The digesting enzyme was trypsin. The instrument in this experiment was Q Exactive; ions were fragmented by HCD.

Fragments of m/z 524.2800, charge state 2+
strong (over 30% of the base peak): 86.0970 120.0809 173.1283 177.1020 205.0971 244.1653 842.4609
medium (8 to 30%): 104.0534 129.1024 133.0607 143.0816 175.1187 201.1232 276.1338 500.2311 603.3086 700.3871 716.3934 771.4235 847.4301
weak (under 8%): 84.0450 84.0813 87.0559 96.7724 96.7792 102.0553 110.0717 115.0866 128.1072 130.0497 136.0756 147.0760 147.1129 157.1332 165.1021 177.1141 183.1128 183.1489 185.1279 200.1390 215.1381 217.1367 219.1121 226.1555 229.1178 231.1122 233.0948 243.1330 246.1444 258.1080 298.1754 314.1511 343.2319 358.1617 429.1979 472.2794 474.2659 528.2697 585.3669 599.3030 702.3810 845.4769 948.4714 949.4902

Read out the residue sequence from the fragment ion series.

The precursor's neutral mass is 1046.545 Da, given m/z 524.2800 and charge 2+.

We read the y series from the C-terminus, starting from water plus a proton (19.018):
y1 175.1187: +156.1009 = R
y? 474.2659: +299.1472 = a gap that fits L/I + W (order open)
y? 603.3086: +129.0427 = E
y? 716.3934: +113.0848 = L/I
y? 847.4301: +131.0367 = M
y? 948.4714: +101.0413 = T
What remains between the final y ion and the whole peptide (MH+)? 99.08 = V

The steps fix VTMLE[gap 299.1472]R, where a mass stands for residues that they leave open. Each L may be isoleucine.

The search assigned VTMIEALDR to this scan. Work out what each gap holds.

ALD weighs 299.148, for the gap of 299.1472.
Peptide mass: 1046.543 Da (calculated).

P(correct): 99%
What each peak is: 84.0450: immonium E-H2O, 86.0970: immonium L/I, 102.0553: immonium E, 104.0534: immonium M, 173.1283: a2, 175.1187: y1, 183.1128: b2-H2O, 201.1232: b2, 314.1511: b3-H2O, 429.1979: internal-EALD, 474.2659: y4, 603.3086: y5, 716.3934: y6, 847.4301: y7, 948.4714: y8